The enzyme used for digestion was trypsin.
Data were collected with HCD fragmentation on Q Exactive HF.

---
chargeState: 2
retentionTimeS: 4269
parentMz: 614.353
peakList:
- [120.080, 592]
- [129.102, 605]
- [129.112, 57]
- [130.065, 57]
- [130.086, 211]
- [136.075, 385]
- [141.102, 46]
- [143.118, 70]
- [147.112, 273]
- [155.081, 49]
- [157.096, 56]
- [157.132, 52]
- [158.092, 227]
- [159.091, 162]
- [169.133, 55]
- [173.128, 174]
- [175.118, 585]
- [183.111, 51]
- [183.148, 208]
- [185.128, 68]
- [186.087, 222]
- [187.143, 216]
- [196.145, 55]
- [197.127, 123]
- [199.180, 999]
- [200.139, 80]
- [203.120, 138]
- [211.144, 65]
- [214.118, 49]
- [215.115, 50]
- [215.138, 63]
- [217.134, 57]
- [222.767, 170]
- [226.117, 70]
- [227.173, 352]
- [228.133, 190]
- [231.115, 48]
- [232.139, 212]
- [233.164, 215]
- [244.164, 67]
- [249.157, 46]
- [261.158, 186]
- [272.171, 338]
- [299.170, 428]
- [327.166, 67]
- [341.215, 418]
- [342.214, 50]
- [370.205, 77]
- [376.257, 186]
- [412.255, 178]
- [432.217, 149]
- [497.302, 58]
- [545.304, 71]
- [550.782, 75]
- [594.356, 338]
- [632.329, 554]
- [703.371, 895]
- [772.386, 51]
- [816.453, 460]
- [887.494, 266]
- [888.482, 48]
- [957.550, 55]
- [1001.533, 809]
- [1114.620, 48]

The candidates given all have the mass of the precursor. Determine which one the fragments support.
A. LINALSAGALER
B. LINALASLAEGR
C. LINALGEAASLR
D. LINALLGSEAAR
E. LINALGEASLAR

B, that is, LINALASLAEGR.

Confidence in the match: secure, 99%
Assigned peaks: 199.180 a2; 703.371 y7; 1001.533 y10; 175.118 y1; 632.329 y6; 816.453 y8; 299.170 int. INA; 341.215 b3; 227.173 b2; 887.494 y9; 158.092 y1-NH3; 186.087 int. NA; 232.139 y2; 228.133 int. IN; 412.255 b4; 432.217 y4; 200.139 int. IN-CO; 370.205 int. NALA; 545.304 y5; 185.128 int. AL; 129.112 immonium R; 157.132 int. AL-CO; 215.115 y2-NH3; 1114.620 y11